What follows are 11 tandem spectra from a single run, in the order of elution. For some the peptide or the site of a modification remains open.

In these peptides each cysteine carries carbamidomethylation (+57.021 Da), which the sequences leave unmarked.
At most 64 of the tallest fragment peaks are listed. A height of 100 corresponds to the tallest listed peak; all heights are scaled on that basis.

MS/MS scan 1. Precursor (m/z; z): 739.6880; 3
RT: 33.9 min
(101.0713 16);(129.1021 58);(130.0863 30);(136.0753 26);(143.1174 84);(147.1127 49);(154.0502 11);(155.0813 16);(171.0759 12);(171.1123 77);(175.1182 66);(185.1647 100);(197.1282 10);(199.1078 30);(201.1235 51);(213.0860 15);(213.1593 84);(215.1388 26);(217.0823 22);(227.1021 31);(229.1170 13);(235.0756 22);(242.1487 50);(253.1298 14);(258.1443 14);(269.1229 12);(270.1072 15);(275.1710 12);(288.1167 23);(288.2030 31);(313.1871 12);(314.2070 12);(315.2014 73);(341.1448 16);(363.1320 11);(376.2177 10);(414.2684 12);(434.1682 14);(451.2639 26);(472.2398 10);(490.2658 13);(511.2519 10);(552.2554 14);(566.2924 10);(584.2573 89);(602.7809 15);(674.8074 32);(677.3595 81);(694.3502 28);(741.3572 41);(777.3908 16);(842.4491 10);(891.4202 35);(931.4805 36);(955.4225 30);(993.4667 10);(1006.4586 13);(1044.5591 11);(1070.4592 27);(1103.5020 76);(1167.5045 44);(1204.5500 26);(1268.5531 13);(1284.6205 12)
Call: AVAASEIPEPGNSSEQM(ox)NLQK at M+1 - 90%
Modified residues: oxidation on M17 | Explained intensity: 28% | From protein: Nucleoprotein TPR/MLP1 domain-containing protein (PHATRDRAFT_35556, B7FZR5)
Peak assignments: 147.1127 = y1 +K, 275.1710 = y2 +Q, 777.3908 = y6, 993.4667 = y8 +SE, 674.8074 = y12²⁺, 171.1123 = b2 +AV, 242.1487 = b3 +A, 313.1871 = b4 +A, 129.1021 = y1-H2O, 130.0863 = y1-NH3, 258.1443 = y2-NH3, 1284.6205 = y12-CH4SO, 511.2519 = b6-H2O, 143.1174 = a2, 269.1229 = int. PGN, 270.1072 = int. ASE-H2O, 288.1167 = int. ASE, 101.0713 = imm(Q)

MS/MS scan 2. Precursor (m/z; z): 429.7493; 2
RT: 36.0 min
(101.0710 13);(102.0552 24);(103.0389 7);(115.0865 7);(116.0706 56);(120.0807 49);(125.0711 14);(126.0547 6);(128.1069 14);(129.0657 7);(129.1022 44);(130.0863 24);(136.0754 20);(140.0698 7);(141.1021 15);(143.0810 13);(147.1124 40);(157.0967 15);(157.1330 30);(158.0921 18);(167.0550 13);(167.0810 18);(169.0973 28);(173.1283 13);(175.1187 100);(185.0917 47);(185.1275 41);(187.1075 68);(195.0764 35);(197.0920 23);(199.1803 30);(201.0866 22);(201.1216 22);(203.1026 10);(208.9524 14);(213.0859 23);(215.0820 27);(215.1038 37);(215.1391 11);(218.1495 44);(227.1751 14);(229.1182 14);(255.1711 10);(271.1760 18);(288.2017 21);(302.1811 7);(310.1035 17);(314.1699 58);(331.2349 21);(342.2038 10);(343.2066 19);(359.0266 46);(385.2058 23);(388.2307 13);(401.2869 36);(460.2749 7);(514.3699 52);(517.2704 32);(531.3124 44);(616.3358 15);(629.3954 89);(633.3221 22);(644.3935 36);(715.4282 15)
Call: (ac)-TALAEIAK - 85%; or another sequence or form - 15%
Modified residues: acetylation on the N-terminus | Explained intensity: 35% | From protein: GLNA, glutamine synthase (GLNA, B7G6Q6)
Peak assignments: 147.1124 = y1 +K, 218.1495 = y2 +A, 331.2349 = y3 +I, 460.2749 = y4 +E, 531.3124 = y5 +A, 644.3935 = y6 +L, 715.4282 = y7 +A, 215.1038 = b2 +(ac)-TA, 129.1022 = y1-H2O, 130.0863 = y1-NH3, 201.1216 = y2-NH3, 197.0920 = b2-H2O, 116.0706 = a1, 187.1075 = a2, 314.1699 = int. LAE, 385.2058 = int. ALAE, 102.0552 = imm(E)

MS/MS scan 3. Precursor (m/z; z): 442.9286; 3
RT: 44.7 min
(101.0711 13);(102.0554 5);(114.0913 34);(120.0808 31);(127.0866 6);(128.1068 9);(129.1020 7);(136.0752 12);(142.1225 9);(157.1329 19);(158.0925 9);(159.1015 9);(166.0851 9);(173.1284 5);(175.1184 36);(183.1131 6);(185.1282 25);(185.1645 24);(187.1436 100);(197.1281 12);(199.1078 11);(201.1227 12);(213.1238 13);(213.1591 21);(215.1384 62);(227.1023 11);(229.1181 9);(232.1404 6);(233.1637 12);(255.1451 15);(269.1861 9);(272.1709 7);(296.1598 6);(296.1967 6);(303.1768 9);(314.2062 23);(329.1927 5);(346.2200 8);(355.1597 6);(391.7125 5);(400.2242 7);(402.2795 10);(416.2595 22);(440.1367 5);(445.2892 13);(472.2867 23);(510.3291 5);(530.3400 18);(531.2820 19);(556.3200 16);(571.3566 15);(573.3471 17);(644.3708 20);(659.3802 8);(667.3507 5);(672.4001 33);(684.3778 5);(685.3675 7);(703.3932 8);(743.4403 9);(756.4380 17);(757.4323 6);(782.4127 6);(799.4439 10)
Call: TIVLTPEQVK(carb)R - 90%
Modified residues: carbamylation on K10 | Explained intensity: 40% | From protein: Photosystem II extrinsic protein V (psbV, A0T0C6)
Peak assignments: 175.1184 = y1 +R, 346.2200 = y2 +K(carb), 445.2892 = y3 +V, 573.3471 = y4 +Q, 799.4439 = y6 +PE, 400.2242 = y6²⁺, 215.1384 = b2 +TI, 314.2062 = b3 +V, 158.0925 = y1-NH3, 329.1927 = y2-NH3, 556.3200 = y4-NH3, 684.3778 = y5-H2O, 685.3675 = y5-NH3, 782.4127 = y6-NH3, 391.7125 = y6-NH3²⁺, 197.1281 = b2-H2O, 296.1967 = b3-H2O, 510.3291 = b5-H2O, 187.1436 = a2, 355.1597 = int. PEQ, 101.0711 = imm(Q), 102.0554 = imm(E)

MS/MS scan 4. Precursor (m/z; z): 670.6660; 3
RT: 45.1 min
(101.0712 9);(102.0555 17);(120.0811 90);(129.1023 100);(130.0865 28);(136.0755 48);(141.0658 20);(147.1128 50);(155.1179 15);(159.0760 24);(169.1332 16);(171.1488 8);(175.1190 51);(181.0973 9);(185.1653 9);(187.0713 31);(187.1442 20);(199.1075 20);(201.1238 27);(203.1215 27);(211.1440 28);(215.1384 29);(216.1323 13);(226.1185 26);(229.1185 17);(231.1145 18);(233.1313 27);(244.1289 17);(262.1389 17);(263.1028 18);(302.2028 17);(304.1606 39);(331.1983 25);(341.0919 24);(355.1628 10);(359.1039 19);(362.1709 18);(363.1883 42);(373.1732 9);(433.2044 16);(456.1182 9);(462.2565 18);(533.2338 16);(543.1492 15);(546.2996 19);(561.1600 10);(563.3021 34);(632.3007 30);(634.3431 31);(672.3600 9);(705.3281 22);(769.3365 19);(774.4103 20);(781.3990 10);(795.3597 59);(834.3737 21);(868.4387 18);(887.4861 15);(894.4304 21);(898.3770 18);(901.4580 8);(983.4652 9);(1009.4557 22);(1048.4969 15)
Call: DKEIDEVSKDIDQVM(ox)TK at M+1 - 35%; or another sequence or form - 65%
Peak assignments: 147.1128 = y1 +K, 244.1289 = b2 +DK, 373.1732 = b3 +E, 129.1023 = y1-H2O, 130.0865 = y1-NH3, 331.1983 = y3-CH4SO, 901.4580 = y8-CH4SO, 226.1185 = b2-H2O, 355.1628 = b3-H2O, 216.1323 = a2, 101.0712 = imm(Q), 102.0555 = imm(E)

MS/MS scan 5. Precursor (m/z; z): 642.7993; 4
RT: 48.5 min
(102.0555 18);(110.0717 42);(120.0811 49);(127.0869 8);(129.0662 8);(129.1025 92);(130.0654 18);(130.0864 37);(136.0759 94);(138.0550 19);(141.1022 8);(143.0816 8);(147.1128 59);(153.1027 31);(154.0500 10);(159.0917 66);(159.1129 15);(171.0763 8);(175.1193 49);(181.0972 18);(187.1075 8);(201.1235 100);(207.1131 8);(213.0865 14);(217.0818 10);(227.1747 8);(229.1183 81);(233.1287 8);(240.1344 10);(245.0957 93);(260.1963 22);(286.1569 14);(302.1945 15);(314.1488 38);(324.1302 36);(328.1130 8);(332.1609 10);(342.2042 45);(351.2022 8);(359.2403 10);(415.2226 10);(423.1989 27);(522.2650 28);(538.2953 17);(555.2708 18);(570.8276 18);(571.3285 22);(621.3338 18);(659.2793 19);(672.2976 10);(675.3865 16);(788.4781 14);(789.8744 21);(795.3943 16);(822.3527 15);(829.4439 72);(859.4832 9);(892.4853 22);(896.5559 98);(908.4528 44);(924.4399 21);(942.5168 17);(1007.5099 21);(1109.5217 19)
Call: DAHVVVTDTWVSM(ox)GQEEEYAKR at M+2 - 90%
Modified residues: oxidation on M13 | Explained intensity: 26% | From protein: ornithine carbamoyltransferase (PHATRDRAFT_30514, B7GBF1)
Peak assignments: 175.1193 = y1 +R, 795.3943 = y6, 924.4399 = y7 +E, 1109.5217 = y9 +GQ, 555.2708 = y9²⁺, 672.2976 = y11²⁺ +SM(ox), 324.1302 = b3 +DAH, 423.1989 = b4 +V, 522.2650 = b5 +V, 621.3338 = b6 +V, 102.0555 = imm(E), 110.0717 = imm(H), 136.0759 = imm(Y), 159.0917 = imm(W)

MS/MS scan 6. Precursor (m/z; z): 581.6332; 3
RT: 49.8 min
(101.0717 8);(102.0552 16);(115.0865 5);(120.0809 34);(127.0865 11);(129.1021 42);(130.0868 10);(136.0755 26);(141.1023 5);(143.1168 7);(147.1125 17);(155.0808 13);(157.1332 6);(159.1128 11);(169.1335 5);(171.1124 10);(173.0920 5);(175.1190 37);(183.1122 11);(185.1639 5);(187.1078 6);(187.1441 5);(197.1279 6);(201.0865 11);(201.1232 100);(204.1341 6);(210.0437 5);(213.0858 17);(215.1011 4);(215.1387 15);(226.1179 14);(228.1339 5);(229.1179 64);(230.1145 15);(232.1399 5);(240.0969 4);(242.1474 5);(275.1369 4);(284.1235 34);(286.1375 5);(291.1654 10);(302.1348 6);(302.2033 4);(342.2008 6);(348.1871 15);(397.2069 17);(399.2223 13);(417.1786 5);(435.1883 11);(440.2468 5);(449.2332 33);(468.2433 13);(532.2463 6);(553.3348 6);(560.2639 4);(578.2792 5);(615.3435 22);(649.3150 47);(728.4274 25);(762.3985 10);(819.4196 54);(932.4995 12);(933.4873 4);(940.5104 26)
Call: M(ox)TVSPQAAPDLPETIR at M+1 - 75%; or another sequence or form - 25%
Peak assignments: 175.1190 = y1 +R, 615.3435 = y5, 728.4274 = y6 +L, 940.5104 = y8 +PD, 435.1883 = b4, 532.2463 = b5 +P, 417.1786 = b4-H2O, 468.2433 = b5-CH4SO, 101.0717 = imm(Q), 102.0552 = imm(E)

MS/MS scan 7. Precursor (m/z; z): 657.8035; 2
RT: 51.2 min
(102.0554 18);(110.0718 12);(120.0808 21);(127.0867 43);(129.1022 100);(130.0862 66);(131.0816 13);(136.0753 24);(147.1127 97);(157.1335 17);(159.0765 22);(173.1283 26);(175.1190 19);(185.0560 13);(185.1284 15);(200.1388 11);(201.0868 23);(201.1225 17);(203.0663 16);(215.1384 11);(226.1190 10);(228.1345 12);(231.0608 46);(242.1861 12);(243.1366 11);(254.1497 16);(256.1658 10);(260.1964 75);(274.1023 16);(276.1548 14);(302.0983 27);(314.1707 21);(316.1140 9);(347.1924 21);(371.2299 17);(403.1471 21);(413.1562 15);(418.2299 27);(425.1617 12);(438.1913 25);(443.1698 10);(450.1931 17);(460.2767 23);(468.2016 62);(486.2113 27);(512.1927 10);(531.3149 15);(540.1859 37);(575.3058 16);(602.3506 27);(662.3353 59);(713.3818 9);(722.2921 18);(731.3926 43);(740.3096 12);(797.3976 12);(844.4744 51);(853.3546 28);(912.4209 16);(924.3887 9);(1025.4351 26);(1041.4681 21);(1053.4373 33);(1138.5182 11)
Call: ASIEDLSDAELK and an aluminium ion in place of three protons (+23.958 Da), position not fixed by the fragments - 90%
From protein: Phosphoglycerate kinase (PGK1, Q9M7P7)
Peak assignments: 147.1127 = y1 +K, 260.1964 = y2 +L, 460.2767 = y4 +AE, 575.3058 = y5 +D, 662.3353 = y6 +S, 159.0765 = b2 +AS, 425.1617 = b4 +IE(al), 540.1859 = b5 +D, 740.3096 = b7 +LS, 129.1022 = y1-H2O, 130.0862 = y1-NH3, 242.1861 = y2-H2O, 371.2299 = y3-H2O, 1025.4351 = y9-H2O, 1138.5182 = y10-H2O, 254.1497 = b3-H2O, 722.2921 = b7-H2O, 131.0816 = a2, 512.1927 = a5, 274.1023 = int. SDA, 314.1707 = int. AEL, 316.1140 = int. DAE, 403.1471 = int. SDAE, 102.0554 = imm(E)

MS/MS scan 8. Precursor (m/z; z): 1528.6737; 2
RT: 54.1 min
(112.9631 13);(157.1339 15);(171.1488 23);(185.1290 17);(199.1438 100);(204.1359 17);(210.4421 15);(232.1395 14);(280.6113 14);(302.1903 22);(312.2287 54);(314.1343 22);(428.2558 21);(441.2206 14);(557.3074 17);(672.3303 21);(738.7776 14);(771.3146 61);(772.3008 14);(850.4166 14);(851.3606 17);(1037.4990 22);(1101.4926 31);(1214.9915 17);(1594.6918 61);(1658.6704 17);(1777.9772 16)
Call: VVLAEDPSEVENDPESEDHIDDEM(ox)LGR at M+1 - 90%
Modified residues: oxidation on M24 | Explained intensity: 58% | From protein: HMG box domain-containing protein (PHATRDRAFT_50240, B7GDF0)
Peak assignments: 232.1395 = y2 +GR, 851.3606 = y7, 1101.4926 = y9 +HI, 1658.6704 = y14, 1214.9915 = y21²⁺, 199.1438 = b2 +VV, 312.2287 = b3 +L, 672.3303 = y6-CH4SO, 1037.4990 = y9-CH4SO, 1594.6918 = y14-CH4SO, 171.1488 = a2, 314.1343 = int. PSE

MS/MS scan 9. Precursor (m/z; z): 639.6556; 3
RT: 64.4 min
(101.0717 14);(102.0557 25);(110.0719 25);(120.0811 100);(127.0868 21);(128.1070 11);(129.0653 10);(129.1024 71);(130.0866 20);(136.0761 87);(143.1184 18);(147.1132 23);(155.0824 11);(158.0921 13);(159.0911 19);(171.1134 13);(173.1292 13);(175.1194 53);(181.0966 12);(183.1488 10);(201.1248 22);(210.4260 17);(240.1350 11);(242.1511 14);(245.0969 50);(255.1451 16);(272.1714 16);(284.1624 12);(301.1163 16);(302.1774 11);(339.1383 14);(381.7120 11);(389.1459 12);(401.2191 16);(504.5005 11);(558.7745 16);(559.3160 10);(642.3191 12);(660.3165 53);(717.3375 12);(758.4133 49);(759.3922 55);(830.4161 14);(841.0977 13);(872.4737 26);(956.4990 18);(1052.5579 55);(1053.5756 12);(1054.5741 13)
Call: LQASNDAVPM(ox)IVCEVPR at M+2 - 90%
Modified residues: oxidation on M10 | Explained intensity: 32% | From protein: Small ribosomal subunit protein mS29 (PTTT1_LOCUS7219, A0A8J9WZL6)
Peak assignments: 175.1194 = y1 +R, 272.1714 = y2 +P, 660.3165 = y5 +CEV, 759.3922 = y6 +V, 872.4737 = y7 +I, 558.7745 = y9²⁺ +PM(ox), 242.1511 = b2 +LQ, 158.0921 = y1-NH3, 255.1451 = y2-NH3, 1052.5579 = y9-CH4SO, 301.1163 = int. NDA, 101.0717 = imm(Q), 102.0557 = imm(E)

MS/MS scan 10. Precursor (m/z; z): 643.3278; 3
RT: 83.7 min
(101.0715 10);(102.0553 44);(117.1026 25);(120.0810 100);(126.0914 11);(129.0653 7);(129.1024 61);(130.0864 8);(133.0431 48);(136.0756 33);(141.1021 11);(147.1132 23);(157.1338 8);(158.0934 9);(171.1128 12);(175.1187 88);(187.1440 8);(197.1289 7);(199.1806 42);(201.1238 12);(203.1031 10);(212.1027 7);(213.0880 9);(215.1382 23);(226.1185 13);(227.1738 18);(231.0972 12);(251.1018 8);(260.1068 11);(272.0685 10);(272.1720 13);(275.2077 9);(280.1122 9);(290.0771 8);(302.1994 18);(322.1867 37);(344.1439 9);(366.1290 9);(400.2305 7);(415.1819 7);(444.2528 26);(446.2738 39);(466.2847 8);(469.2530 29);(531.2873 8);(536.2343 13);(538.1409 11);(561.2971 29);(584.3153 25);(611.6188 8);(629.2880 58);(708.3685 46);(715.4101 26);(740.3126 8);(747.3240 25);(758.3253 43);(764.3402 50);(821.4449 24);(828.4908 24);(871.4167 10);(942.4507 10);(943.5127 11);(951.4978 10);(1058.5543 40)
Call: (ac)-KSYDLDITEIFDGNKK - 80%; or another sequence or form - 20%
Peak assignments: 147.1132 = y1 +K, 275.2077 = y2 +K, 446.2738 = y4 +GN, 561.2971 = y5 +D, 708.3685 = y6 +F, 821.4449 = y7 +I, 171.1128 = b1 +(ac)-K, 536.2343 = b4 +SYD, 764.3402 = b6 +LD, 129.1024 = y1-H2O, 130.0864 = y1-NH3, 260.1068 = b4-NH3²⁺, 747.3240 = b6-NH3, 344.1439 = int. DLD, 366.1290 = int. SYD, 102.0553 = imm(E), 120.0810 = imm(F), 136.0756 = imm(Y)

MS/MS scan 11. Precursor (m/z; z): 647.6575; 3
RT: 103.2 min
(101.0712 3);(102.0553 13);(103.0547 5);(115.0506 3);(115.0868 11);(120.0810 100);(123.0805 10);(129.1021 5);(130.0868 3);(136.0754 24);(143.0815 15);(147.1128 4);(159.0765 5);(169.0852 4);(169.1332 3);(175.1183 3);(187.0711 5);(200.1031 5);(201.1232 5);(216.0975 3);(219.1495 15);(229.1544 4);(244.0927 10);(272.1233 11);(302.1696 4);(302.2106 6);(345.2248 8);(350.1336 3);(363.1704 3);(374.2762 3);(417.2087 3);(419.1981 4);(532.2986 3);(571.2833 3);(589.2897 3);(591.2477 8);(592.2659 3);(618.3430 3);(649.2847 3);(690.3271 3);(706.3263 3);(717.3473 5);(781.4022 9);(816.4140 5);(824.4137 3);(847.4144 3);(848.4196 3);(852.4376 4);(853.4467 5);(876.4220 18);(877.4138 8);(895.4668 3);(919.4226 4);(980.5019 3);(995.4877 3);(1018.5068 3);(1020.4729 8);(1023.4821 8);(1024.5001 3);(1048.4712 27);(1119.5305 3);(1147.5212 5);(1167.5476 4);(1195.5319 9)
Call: none found

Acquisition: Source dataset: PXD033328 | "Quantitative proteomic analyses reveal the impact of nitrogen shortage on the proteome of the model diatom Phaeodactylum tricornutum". The biological material was derived from Phaeodactylum tricornutum. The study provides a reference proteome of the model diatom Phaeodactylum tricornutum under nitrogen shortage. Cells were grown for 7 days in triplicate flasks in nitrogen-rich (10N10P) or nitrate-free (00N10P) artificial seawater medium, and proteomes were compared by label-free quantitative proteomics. 20 µg protein stacked in NuPAGE gel, in-gel trypsin digestion, tip-based strong cation exchange into 4 fractions, C18 desalting; nanoLC (Reprosil C18, 140 min gradient) on Q Exactive HF, data-dependent MS/MS. Experimental condition: strain: Pt1 CCMP2561; material: cells; time: 7 days. Enzyme: trypsin. Fragment spectra were generated by HCD and measured on Q Exactive HF.